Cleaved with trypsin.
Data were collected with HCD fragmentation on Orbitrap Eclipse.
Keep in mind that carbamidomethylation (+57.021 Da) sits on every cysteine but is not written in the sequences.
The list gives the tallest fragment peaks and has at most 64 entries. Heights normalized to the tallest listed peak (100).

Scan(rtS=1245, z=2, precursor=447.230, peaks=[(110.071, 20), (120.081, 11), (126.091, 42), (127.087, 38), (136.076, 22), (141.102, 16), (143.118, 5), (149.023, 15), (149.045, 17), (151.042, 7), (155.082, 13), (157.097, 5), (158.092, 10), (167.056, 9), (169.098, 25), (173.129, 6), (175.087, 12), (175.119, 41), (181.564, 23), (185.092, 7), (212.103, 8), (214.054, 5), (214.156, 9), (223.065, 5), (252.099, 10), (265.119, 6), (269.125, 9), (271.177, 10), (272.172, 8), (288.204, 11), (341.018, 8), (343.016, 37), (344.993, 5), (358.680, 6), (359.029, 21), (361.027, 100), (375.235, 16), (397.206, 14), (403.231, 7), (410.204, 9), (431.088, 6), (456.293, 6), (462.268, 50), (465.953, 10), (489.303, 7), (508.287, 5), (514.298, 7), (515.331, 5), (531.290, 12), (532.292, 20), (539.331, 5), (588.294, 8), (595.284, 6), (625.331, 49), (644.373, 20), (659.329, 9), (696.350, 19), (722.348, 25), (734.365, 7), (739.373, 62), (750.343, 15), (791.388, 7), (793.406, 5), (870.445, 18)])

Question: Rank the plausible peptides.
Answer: GPNYSSLR 99%

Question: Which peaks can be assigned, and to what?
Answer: 175.119 [y1 +R] | 288.204 [y2 +L] | 375.235 [y3 +S] | 462.268 [y4 +S] | 625.331 [y5 +Y] | 739.373 [y6 +N] | 155.082 [b2 +GP] | 269.125 [b3 +N] | 158.092 [y1-NH3] | 271.177 [y2-NH3] | 722.348 [y6-NH3] | 410.204 [y7-NH3(2+)] | 252.099 [b3-NH3] | 127.087 [a2] | 136.076 [imm. Y]

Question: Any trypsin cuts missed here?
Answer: No missed sites.

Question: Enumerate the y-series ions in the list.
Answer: y1, y2, y3, y4, y5 and y6.

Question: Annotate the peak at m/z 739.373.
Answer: The ion y6 gives the peak at m/z 739.373; it corresponds to the last 6 residues (NYSSLR), charge 1+.